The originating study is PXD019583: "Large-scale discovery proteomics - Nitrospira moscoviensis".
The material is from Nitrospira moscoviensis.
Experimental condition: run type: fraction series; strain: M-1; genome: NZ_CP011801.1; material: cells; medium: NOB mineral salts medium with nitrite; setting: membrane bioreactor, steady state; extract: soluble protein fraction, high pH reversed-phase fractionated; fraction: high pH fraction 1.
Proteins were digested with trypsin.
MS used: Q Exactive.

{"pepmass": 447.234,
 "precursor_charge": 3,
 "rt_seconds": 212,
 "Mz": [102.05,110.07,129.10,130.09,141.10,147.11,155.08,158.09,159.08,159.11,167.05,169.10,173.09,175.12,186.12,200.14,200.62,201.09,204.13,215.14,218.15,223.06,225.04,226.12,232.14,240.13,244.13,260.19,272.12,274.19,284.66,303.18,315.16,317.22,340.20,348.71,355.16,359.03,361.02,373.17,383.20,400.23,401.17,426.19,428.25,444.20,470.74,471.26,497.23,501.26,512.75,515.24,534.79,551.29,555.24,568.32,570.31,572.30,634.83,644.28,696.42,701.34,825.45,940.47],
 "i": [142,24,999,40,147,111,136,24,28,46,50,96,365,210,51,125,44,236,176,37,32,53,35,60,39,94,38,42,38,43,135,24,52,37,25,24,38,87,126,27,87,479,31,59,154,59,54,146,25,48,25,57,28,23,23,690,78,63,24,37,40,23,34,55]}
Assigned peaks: 175.12 = y1; 303.18 = y2; 400.23 = y3; 200.62 = y3++; 471.26 = y4; 568.32 = y5; 284.66 = y5++; 696.42 = y6; 348.71 = y6++; 825.45 = y7; 534.79 = y9++; 570.31 = y10++; 634.83 = y11++; 201.09 = b2; 272.12 = b3; 515.24 = b5; 644.28 = b6; 940.47 = b9; 470.74 = b9++; 158.09 = y1-NH3; 383.20 = y3-NH3; 551.29 = y5-NH3; 340.20 = y6-NH3++; 497.23 = b5-H2O; 173.09 = a2; 244.13 = a3; 141.10 = internal PA-CO; 169.10 = internal PA; 200.14 = internal AK; 226.12 = internal PQ; 315.16 = internal AKD; 355.16 = internal KDE-H2O; 373.17 = internal KDE; 444.20 = internal EAKD; 501.26 = internal KDEK; 102.05 = immonium E
Matches: {"AEAKDEKPAPQR": "99%"}
Chemical formula: C56H94N18O20
Calculated monoisotopic mass: 1338.6892 Da
Explained intensity: 59%
Backbone bonds with an ion: 10 of 11
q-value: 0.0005
Source protein: Protein RecA (recA, A0A0K2GE94)
Species: Nitrospira moscoviensis
Order not shown by the fragments: K4-D5